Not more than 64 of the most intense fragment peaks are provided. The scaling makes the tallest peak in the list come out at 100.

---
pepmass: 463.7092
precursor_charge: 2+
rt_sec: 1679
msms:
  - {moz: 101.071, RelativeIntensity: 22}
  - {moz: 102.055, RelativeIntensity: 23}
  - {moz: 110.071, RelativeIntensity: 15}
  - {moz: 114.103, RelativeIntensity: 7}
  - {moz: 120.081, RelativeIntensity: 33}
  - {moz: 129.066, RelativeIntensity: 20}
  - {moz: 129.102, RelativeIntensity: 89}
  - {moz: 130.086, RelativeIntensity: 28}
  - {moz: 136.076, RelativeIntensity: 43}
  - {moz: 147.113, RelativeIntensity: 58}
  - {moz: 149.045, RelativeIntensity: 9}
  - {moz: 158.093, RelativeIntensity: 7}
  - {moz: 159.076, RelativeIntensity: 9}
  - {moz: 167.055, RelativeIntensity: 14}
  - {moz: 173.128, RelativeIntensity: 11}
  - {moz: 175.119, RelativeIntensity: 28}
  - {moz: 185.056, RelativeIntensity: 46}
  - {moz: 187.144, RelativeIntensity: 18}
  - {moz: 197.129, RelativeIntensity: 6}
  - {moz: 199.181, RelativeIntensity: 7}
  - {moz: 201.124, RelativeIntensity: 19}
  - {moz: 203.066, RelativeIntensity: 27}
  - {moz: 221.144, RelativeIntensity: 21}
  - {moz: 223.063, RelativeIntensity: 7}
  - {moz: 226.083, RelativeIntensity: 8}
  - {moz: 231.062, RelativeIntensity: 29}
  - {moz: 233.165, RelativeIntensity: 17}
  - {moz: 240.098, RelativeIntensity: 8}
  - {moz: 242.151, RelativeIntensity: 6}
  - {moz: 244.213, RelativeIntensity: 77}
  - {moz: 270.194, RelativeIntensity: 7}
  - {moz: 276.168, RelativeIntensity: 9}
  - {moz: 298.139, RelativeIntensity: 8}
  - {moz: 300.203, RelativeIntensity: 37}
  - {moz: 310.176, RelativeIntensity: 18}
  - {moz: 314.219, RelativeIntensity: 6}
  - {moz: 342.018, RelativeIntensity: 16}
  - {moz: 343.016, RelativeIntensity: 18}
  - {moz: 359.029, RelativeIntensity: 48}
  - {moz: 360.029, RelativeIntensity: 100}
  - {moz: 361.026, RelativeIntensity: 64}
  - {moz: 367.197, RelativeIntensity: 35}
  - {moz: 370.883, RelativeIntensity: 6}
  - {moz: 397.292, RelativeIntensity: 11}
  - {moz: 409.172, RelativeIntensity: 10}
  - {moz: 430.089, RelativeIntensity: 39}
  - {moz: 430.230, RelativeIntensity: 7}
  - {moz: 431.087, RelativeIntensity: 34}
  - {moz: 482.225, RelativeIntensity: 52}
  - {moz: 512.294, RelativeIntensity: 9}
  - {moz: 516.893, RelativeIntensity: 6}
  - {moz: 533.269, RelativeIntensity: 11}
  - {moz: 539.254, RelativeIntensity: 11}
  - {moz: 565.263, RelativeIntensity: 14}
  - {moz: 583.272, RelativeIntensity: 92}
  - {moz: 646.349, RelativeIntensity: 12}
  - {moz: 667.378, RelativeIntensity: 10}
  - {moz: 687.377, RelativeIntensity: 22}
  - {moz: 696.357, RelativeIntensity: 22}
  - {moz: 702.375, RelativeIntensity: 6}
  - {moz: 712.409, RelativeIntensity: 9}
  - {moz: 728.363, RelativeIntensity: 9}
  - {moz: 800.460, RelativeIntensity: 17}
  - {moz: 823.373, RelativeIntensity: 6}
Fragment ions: y1+ +K at 147.113 | y2+ +Y at 310.176 | y3+ +G at 367.197 | y4+ +N(+0.98) at 482.225 | y5+ +T at 583.272 | y6+ +I at 696.357 | b2+ +DD at 231.062 | y1-H2O+ at 129.102 | y1-NH3+ at 130.086 | y5-H2O+ at 565.263 | a2+ at 203.066 | imm(Y) at 136.076
Top hit: DDITN(+0.98)GYK - 0.99
Molecular formula: C39H59N9O17
Calculated mass: 925.4029 Da
Share of listed intensity explained: 34%
Cleavages seen: 6 of 7
Source protein: Twinfilin (EHI_186770, C4LVP4)
Position in protein: 77-84

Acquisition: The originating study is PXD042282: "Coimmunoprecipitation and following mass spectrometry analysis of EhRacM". Sample from Entamoeba histolytica HM-1:IMSS. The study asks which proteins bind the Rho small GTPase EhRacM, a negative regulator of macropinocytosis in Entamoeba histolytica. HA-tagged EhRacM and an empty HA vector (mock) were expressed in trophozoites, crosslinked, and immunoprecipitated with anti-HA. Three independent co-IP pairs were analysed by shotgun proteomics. Experimental condition: strain: HM-1:IMSS; material: trophozoites; genotype: empty vector (pEhEx-HA mock); treatment: DSP crosslinking; medium: BIS medium; extract: anti-HA co-immunoprecipitation eluate. The digesting enzyme was trypsin. Data were collected on Orbitrap Fusion Lumos.